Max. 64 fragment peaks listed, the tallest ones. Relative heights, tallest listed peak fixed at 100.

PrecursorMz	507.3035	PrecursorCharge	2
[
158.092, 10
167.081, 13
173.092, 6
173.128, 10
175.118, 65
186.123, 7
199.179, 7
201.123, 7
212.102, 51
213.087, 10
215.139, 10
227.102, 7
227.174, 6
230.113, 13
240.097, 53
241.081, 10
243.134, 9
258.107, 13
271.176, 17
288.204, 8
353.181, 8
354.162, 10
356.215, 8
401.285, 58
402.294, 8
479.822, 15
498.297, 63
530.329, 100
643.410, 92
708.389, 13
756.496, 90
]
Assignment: QELLELLR (almost certain)
Elemental formula: C45H80N12O14
Calculated monoisotopic mass: 1012.5917 Da
Protein: Magnesium and cobalt efflux protein CorC (PA3983, Q9HX36)
Residues: 29-36
Order taken from the database: Q1-E2
Marked peaks: 530.329 [y4], 643.410 [y5], 756.496 [y6], 175.118 [y1], 498.297 [parent-H2O^2], 401.285 [y3], 240.097 [b2-H2O], 271.176 [y2-NH3], 230.113 [a2], 258.107 [b2], 708.389 [b6-H2O], 158.092 [y1-NH3], 215.139 [int EL-CO], 241.081 [b2-NH3], 354.162 [b3-NH3], 243.134 [int EL], 353.181 [b3-H2O], 356.215 [int ELL], 288.204 [y2], 199.179 [int LL-CO], 227.174 [int LL]

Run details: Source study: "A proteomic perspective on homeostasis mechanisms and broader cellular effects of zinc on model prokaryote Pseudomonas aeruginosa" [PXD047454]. The sample derives from Pseudomonas aeruginosa PAO1. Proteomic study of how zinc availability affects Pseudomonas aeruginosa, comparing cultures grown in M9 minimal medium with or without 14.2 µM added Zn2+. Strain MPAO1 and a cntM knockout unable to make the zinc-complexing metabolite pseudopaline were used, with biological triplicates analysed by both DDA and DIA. Sample conditions: material: cells; medium: M9 minimal medium; time: 16 h (mid-log phase). Proteins were subjected to digestion with trypsin. These spectra were measured on Q Exactive.